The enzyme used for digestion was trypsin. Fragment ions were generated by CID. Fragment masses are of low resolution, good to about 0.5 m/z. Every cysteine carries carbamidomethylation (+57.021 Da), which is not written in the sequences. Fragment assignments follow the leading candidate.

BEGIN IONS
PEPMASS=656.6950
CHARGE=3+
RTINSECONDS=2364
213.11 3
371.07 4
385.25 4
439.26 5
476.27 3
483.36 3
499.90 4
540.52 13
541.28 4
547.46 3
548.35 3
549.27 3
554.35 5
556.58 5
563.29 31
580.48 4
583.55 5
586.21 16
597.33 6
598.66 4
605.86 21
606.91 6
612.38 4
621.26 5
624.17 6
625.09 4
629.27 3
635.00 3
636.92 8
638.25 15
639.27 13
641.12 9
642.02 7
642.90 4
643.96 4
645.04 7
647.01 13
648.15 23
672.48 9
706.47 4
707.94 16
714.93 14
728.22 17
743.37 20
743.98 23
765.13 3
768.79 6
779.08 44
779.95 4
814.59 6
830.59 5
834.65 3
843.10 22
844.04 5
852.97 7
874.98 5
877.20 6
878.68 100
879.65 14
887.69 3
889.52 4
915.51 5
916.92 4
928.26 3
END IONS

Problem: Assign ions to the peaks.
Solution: 213.11 -> b2, 483.36 -> b5, 540.52 -> b11^2+, 554.35 -> b6, 586.21 -> y18^3+, 636.92 -> y12^2+, 672.48 -> y13^2+, 707.94 -> y14^2+, 743.37 -> y15^2+, 779.08 -> y16^2+, 843.10 -> y17^2+, 878.68 -> y18^2+, 889.52 -> y9

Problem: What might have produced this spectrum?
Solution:
- LVAQAAAANIRPASMELGGK 99%

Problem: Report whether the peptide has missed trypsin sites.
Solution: None were missed.